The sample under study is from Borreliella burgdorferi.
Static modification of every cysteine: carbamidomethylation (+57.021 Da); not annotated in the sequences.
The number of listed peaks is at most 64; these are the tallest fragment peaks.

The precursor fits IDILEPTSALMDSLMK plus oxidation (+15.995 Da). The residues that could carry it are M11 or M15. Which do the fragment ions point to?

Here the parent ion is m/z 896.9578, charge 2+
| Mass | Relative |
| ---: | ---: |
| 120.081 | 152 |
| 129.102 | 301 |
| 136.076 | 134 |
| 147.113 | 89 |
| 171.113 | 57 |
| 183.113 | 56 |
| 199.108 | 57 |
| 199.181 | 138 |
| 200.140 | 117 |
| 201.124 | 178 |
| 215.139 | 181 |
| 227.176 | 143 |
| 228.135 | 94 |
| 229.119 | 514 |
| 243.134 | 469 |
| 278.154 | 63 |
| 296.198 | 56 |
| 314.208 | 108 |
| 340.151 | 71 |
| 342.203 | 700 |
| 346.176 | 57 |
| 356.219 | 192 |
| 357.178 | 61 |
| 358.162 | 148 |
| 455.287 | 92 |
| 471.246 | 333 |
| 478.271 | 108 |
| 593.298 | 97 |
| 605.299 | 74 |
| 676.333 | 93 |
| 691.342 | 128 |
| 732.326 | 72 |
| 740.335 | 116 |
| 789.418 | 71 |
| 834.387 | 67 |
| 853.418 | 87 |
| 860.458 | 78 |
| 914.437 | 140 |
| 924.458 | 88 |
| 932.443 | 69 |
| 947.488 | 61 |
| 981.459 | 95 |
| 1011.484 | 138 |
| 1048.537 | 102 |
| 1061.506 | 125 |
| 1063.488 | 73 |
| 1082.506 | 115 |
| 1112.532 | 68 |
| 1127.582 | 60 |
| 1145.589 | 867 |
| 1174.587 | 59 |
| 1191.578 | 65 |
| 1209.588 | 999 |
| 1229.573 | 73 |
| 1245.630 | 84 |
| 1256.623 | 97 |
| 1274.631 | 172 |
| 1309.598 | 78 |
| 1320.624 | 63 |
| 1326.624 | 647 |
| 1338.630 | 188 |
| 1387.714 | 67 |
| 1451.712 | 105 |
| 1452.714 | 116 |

What is seen for y2 at 278.154, y4 at 478.271 and y5 at 593.298 fits M11 and does not fit M15. Site: M11. Peptide: IDILEPTSALM[Oxidation]DSLMK.

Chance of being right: 0.99
Matched peaks:
147.113 → y1
278.154 → y2
478.271 → y4
593.298 → y5
740.335 → y6
853.418 → y7
924.458 → y8
1011.484 → y9
1112.532 → y10
1209.588 → y11
605.299 → y11++
1338.630 → y12
1451.712 → y13
229.119 → b2
342.203 → b3
455.287 → b4
129.102 → y1-H2O
676.333 → y6-CH4SO
789.418 → y7-CH4SO
860.458 → y8-CH4SO
947.488 → y9-CH4SO
1048.537 → y10-CH4SO
1145.589 → y11-CH4SO
1191.578 → y11-H2O
1274.631 → y12-CH4SO
1320.624 → y12-H2O
1387.714 → y13-CH4SO
201.124 → a2
314.208 → a3
356.219 → int. ILE
357.178 → int. PTSA
471.246 → int. DILE
1452.714 → y13 isotope